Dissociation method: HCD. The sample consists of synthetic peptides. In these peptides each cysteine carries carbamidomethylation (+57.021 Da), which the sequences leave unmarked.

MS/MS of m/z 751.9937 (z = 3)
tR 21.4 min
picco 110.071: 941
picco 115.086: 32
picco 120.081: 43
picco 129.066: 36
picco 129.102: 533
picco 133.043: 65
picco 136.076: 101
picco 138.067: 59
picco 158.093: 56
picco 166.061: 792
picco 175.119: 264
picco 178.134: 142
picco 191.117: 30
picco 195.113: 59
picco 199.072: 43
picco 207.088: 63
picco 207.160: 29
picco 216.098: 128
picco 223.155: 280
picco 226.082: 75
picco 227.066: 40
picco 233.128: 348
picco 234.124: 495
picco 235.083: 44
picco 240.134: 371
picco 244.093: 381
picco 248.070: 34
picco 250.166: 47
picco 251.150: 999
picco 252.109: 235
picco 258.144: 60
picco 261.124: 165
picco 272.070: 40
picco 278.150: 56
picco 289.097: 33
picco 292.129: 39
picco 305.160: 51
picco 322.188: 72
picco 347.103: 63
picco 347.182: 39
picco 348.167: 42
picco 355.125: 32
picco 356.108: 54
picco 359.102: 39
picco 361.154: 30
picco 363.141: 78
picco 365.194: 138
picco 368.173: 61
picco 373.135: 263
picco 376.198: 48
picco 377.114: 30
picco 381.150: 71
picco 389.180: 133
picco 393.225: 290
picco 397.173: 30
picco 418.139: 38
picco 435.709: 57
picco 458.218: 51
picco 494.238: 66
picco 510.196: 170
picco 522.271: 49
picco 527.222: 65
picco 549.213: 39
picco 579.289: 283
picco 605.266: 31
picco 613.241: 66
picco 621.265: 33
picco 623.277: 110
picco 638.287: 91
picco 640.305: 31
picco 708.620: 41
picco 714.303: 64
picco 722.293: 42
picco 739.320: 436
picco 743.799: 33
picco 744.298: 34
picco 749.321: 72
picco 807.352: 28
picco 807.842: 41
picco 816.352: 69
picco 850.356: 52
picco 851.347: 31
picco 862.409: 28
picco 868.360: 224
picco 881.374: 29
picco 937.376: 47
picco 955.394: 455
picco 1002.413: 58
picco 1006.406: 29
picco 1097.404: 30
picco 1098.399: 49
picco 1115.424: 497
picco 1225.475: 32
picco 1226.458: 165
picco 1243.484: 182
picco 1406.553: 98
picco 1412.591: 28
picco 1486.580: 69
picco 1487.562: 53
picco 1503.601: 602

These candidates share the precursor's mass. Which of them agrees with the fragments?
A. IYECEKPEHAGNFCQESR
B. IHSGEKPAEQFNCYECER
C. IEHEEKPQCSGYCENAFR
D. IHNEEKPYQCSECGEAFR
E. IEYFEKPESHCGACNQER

D
Tally of matched b and y ions: 2 for A, 3 for B, 5 for C, 18 for D and 4 for E.

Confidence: 99%
Fragment matches: 110.07 -> imm H; 120.08 -> imm F; 133.04 -> imm C(cam); 136.08 -> imm Y; 158.09 -> y1-NH3+; 175.12 -> y1+; 216.10 -> internal NE-CO; 223.16 -> a2+; 226.08 -> internal NE-H2O; 233.13 -> internal PY-CO; 240.13 -> internal EK-H2O; 244.09 -> internal NE; 248.07 -> internal CS; 251.15 -> b2+; 252.11 -> internal HN; 258.14 -> internal EK; 261.12 -> internal PY; 289.10 -> internal QC; 292.13 -> internal YQ; 305.16 -> y2-NH3+; 322.19 -> y2+; 347.10 -> internal ECG; 347.18 -> b3-H2O+; 348.17 -> b3-NH3+; 355.13 -> internal NEE-H2O; 359.10 -> internal CSE-H2O; 363.14 -> internal HNE-H2O; 365.19 -> b3+; 373.14 -> internal NEE; 376.20 -> y3-NH3+; 377.11 -> internal CSE; 381.15 -> internal HNE; 389.18 -> internal PYQ; 393.23 -> y3+; 418.14 -> internal CGEA; 494.24 -> b4+; 510.20 -> internal HNEE; 522.27 -> y4+; 549.21 -> y9-H2O++; 579.29 -> y5+; 605.27 -> b5-H2O+; 613.24 -> y10-H2O++; 623.28 -> b5+; 714.30 -> y17+++; 722.29 -> y6-NH3+; 739.32 -> y6+; 749.32 -> b12-H2O++; 807.35 -> y13-H2O++; 807.84 -> y13-NH3++; 816.35 -> y13++; 850.36 -> y7-H2O+; 868.36 -> y7+; 937.38 -> y8-H2O+; 955.39 -> y8+; 1002.41 -> y16++; 1098.40 -> y9-NH3+; 1115.42 -> y9+; 1225.48 -> y10-H2O+; 1226.46 -> y10-NH3+; 1243.48 -> y10+; 1406.55 -> y11+; 1486.58 -> y12-NH3+; 1503.60 -> y12+